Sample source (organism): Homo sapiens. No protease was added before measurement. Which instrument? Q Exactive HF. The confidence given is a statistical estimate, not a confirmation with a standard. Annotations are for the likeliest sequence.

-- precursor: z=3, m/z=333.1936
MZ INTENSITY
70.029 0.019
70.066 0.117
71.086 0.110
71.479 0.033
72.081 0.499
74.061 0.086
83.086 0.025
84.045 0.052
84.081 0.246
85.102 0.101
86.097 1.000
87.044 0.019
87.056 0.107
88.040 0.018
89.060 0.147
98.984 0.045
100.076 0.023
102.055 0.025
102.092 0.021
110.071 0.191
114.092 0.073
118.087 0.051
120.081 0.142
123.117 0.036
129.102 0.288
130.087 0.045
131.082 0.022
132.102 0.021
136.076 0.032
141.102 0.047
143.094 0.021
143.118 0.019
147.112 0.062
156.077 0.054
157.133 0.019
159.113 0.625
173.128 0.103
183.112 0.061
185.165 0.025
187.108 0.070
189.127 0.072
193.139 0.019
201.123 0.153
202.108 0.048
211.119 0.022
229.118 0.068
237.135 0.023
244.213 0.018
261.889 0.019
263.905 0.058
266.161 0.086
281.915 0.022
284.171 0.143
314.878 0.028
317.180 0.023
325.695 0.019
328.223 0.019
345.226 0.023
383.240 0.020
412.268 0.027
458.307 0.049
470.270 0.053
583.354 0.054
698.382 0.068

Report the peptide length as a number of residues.
9 residues in total.

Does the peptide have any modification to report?
Modifications to report: none.

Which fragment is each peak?
72.081: imm V, 74.061: y1^2, 84.081: imm K-NH3, 86.097: imm L/I, 88.040: imm D, 110.071: imm H, 129.102: y1-H2O, 130.087: y1-NH3, 147.112: y1, 159.113: a2, 173.128: LS-CO internal, 183.112: LS-H2O internal, 187.108: b2, 201.123: LS internal, 229.118: LD internal, 237.135: VH internal, 266.161: y2-H2O, 284.171: y2, 383.240: y3, 470.270: y4, 583.354: y5, 698.382: y6

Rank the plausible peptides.
1) SVLDLSVHK (prob. 99%)

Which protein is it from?
PR domain zinc finger protein 2 (PRDM2, Q13029), residues 846 to 854.